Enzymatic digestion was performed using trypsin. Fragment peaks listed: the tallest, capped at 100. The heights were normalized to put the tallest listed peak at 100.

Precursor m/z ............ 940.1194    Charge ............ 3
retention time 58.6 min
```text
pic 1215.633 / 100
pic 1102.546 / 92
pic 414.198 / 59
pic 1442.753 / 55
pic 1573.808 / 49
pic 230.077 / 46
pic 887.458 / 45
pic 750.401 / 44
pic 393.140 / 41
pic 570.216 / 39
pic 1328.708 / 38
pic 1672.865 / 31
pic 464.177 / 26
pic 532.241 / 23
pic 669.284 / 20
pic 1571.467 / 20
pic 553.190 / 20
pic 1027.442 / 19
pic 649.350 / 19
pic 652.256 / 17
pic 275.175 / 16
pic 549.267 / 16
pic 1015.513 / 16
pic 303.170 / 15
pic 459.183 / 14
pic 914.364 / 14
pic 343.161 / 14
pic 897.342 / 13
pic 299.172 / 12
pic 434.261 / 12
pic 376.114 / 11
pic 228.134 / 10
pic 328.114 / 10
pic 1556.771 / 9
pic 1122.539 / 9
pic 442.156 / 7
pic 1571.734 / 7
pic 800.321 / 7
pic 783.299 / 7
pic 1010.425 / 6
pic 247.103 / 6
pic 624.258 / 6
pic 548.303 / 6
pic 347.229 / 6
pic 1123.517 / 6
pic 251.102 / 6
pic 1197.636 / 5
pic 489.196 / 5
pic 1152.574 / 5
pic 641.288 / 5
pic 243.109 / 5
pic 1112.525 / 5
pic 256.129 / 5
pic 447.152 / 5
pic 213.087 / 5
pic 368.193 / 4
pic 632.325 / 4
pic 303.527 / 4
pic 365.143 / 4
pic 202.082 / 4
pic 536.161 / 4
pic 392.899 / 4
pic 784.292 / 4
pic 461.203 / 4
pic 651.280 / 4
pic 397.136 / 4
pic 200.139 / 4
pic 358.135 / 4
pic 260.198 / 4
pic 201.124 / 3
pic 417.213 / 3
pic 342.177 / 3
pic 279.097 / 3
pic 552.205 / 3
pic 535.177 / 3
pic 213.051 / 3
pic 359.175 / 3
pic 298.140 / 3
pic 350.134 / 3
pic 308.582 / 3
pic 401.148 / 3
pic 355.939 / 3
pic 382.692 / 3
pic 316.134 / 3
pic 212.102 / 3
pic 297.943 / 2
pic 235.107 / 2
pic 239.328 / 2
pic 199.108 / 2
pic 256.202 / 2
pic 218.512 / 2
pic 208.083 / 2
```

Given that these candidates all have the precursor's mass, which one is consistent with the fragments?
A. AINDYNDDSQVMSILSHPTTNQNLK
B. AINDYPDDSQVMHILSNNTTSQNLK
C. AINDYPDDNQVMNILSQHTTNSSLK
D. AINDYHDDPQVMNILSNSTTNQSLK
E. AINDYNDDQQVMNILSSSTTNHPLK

Select C (AINDYPDDNQVMNILSQHTTNSSLK). Matched b and y ions by option: 3 for A, 4 for B, 16 for C, 4 for D and 4 for E.

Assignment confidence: 99%
Identified fragments: y11 (1215.633), y10 (1102.546), b4 (414.198), y13 (1442.753), y14 (1573.808), int. ND (230.077), y8 (887.458), y7 (750.401), int. NDY (393.140), int. PDDNQ (570.216), y12 (1328.708), y15 (1672.865), int. PDDNQV (669.284), y6 (649.350), y9 (1015.513), int. IND (343.161), b3 (299.172), y4 (434.261), int. IN (228.134), int. PDD (328.114), y14-NH3 (1556.771), int. PDDN (442.156), y5 (548.303), y3 (347.229), int. DY-CO (251.102), int. NQ (243.109), y20-H2O++ (1112.525), int. PD (213.087), y6-NH3 (632.325), int. NS (202.082), int. IN-CO (200.139), int. DNQ (358.135), y2 (260.198), int. LS (201.124), int. NQV (342.177), int. DY (279.097), int. QVM (359.175)